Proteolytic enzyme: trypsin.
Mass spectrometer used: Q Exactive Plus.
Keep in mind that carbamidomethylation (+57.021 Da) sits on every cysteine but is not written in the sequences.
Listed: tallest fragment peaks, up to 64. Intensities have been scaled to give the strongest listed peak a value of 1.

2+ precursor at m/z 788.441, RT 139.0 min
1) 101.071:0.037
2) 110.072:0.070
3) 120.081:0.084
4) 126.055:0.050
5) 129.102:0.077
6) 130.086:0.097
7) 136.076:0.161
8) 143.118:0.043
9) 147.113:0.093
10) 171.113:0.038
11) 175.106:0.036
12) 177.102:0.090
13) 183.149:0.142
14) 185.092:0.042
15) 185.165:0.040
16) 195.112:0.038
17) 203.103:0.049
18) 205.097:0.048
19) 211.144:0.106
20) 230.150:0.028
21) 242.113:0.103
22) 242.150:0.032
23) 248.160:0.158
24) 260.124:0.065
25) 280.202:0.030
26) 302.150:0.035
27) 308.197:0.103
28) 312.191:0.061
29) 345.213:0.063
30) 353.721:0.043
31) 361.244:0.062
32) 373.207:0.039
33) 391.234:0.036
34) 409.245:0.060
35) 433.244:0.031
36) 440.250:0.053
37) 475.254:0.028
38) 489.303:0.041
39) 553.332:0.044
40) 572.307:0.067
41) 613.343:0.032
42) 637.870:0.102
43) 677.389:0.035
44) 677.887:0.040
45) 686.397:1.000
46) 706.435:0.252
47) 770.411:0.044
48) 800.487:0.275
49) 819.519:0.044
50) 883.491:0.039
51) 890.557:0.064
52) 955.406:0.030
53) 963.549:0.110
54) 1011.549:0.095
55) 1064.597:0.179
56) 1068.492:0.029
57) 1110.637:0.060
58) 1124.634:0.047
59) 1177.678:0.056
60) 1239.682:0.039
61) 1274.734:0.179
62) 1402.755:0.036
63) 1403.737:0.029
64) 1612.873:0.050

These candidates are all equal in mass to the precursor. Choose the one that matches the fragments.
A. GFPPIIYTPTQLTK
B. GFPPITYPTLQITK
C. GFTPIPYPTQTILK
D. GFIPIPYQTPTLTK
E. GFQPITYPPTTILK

B

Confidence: secure, 99%
Assignments: Imm-Q = 101.071 | Imm-F = 120.081 | y1-H2O = 129.102 | y1-NH3 = 130.086 | Imm-Y = 136.076 | y1 = 147.113 | a2 = 177.102 | internal PI-CO = 183.149 | internal PP = 195.112 | b2 = 205.097 | internal PI = 211.144 | y2-H2O = 230.150 | internal LQ = 242.150 | y2 = 248.160 | b3 = 302.150 | internal PPI = 308.197 | internal PIT = 312.191 | y3 = 361.244 | internal PPIT = 409.245 | internal PTLQ = 440.250 | internal PITY = 475.254 | y4 = 489.303 | internal PTLQI = 553.332 | internal PPITY = 572.307 | y11²⁺ = 637.870 | y12-H2O²⁺ = 677.389 | y12-NH3²⁺ = 677.887 | y12²⁺ = 686.397 | y7 = 800.487 | y8 = 963.549 | y9 = 1064.597 | y10 = 1177.678 | y11 = 1274.734
Likely also present: TTGIVLDSGDGVSHTVPIYEGYALPHAILR/4 at m/z 788.67, with b2 = 203.103 | b3 = 260.124 | b4 = 373.207 | y6 = 706.435 | y7 = 819.519 | y8 = 890.557 | y10 = 1110.637 | y11 = 1239.682 | y12 = 1402.755 | y14 = 1612.873